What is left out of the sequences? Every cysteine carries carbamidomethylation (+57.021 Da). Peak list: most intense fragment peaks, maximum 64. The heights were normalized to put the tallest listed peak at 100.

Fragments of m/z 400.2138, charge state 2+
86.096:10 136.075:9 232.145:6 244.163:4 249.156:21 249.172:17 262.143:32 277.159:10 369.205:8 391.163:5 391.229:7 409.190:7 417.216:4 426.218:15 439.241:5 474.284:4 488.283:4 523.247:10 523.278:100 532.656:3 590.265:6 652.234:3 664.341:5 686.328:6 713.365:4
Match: IYPGHGR
Confidence in the match: 0.99
Modifications: none | Formula: C36H54N12O9 | Cleavages seen: 5 of 6 | Protein match: Large ribosomal subunit protein eL24 (RPL24, P83731) | Location: 13-19 | Organism: Homo sapiens | Neutral mass: 798.413 Da
Identified fragments:
ion	m/z
y5	523.278
y5++	262.143
a2	249.156
y4	426.218
immonium L/I	86.096
b2	277.159
immonium Y	136.075
y3	369.205
y4-NH3	409.190
y2	232.145
y6	686.328

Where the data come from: The specimen is from Homo sapiens. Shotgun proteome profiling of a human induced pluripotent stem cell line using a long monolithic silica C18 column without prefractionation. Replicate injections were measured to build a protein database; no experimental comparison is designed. Experimental condition: material: induced pluripotent stem cells; strain: 32R1-P32. Protein cleavage by trypsin. Data were collected on TripleTOF 5600.